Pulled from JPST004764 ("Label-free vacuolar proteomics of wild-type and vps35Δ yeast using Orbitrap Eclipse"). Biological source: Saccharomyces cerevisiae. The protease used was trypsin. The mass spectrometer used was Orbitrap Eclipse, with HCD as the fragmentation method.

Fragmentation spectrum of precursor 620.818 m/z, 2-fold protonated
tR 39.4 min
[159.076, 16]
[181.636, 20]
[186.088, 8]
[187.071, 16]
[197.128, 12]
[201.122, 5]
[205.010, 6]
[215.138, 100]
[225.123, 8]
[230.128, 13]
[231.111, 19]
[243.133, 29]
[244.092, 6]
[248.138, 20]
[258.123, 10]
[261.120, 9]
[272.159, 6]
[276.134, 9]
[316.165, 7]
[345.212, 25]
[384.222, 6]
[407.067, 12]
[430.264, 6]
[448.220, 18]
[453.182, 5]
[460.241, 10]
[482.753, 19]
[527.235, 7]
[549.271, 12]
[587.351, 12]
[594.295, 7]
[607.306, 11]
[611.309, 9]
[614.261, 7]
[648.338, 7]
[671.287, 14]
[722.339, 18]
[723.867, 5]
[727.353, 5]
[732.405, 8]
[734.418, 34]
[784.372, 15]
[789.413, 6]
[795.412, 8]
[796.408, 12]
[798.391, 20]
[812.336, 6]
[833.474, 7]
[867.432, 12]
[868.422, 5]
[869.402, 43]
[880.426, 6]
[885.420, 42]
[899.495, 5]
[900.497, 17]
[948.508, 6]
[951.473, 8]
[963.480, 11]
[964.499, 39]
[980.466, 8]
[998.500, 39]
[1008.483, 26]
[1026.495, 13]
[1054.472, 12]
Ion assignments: 215.138 y2 +PV, 272.159 y3 +G, 594.295 y6 +HNA, 798.391 y8 +GF, 885.420 y9 +S, 998.500 y10 +L, 243.133 b2 +EI, 1026.495 b10, 197.128 y2-H2O, 225.123 b2-H2O, 880.426 b8-H2O, 951.473 b9-H2O, 1008.483 b10-H2O
Best hit: EILSGFHNAGPV (99%)
Calculated monoisotopic mass: 1239.6248 Da; Share of listed intensity explained: 33%; Bond coverage: 6 of 11; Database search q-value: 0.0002; Termini: one end was not made by the enzyme